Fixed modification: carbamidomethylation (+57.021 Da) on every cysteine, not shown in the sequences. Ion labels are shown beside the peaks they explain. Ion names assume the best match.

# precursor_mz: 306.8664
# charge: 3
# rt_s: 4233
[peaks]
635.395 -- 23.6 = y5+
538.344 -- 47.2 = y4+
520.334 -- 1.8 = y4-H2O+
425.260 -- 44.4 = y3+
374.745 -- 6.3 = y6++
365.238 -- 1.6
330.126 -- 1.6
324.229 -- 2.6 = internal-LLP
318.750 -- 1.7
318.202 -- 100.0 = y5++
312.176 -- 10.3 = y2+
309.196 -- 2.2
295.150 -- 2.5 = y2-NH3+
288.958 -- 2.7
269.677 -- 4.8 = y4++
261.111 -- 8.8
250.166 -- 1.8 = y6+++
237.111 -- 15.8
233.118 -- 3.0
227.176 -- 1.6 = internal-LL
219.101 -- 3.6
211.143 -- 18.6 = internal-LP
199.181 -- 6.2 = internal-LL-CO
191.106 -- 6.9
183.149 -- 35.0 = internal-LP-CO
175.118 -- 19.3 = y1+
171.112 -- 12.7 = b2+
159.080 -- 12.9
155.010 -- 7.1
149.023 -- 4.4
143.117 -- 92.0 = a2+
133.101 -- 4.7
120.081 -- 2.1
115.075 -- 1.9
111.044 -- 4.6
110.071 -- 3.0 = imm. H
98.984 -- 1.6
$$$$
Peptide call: GLLPLLHR
Posterior probability: 99%
Modifications: none
Elemental formula: C43H75N13O9
Bond coverage: 6 of 7
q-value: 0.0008
Order not shown by the fragments: G1-L2

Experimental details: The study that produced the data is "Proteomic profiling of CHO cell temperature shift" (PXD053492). Species sampled: Cricetulus griseus. Sample conditions: strain: CHO-K1 (monoclonal antibody producing); material: cells; medium: SFM-II; treatment: temperature shift to 31 °C. The enzyme used for digestion was trypsin. Fragment spectra were generated by HCD and measured on Orbitrap Eclipse.